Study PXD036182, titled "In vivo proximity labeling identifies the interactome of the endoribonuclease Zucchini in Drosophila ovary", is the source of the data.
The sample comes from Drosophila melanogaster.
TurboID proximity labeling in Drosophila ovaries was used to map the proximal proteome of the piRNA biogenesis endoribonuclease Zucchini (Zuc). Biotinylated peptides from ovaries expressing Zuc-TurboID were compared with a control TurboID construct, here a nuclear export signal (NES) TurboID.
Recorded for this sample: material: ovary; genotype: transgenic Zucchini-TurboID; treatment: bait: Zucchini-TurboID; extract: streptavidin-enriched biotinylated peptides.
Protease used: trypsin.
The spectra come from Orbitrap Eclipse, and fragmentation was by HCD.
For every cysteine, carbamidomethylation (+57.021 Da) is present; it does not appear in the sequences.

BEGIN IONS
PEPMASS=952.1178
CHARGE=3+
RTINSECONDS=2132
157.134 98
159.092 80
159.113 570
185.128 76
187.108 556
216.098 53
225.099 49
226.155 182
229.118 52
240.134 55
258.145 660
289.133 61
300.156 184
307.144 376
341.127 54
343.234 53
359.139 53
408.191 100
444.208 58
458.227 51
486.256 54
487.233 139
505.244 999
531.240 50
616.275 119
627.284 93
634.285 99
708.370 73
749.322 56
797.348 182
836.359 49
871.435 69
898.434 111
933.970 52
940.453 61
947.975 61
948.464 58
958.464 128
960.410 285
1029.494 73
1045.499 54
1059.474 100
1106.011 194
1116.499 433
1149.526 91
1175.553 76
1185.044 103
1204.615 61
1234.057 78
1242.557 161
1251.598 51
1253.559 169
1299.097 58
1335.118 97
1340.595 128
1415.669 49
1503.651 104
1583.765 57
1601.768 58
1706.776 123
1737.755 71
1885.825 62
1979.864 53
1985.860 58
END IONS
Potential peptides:
1. SVAIDASPKTFSFYSHGVYYEPTCK | 99%
Chemical formula: C131H188N30O40S
Error: -0.1 ppm
Bonds covered: 20 of 24
Observed mass: 2853.332 Da
Order taken from the database: S1-V2, P8-K9, T10-F11, C24-K25
Peak identities:
ion	m/z
y2 +CK	307.144
y3 +T	408.191
y4 +P	505.244
y5 +E	634.285
y6 +Y	797.348
y7 +Y	960.410
y8 +V	1059.474
y9 +G	1116.499
y10 +H	1253.559
y10++	627.284
y11 +S	1340.595
y12 +Y	1503.651
y14 +SF	1737.755
y16 +TF	1985.860
y18++ +PK	1106.011
y19++ +S	1149.526
y20++ +A	1185.044
y21++ +D	1242.557
y22++ +I	1299.097
b2 +SV	187.108
b3 +A	258.145
b5 +ID	486.256
b12	1204.615
b15 +FYS	1601.768
b17++ +HG	898.434
b18++ +V	947.975
b19++ +Y	1029.494
b21++ +YE	1175.553
y2-H2O	289.133
y4-H2O	487.233
y5-H2O	616.275
y21-NH3++	1234.057
b3-H2O	240.134
b15-H2O	1583.765
a2	159.113
int. AI-CO	157.134
int. AI	185.128
int. SH	225.099
int. PK	226.155
int. ID	229.118
int. AID	300.156
int. PTC-H2O	341.127
int. PTC	359.139
int. PKTFSF	708.370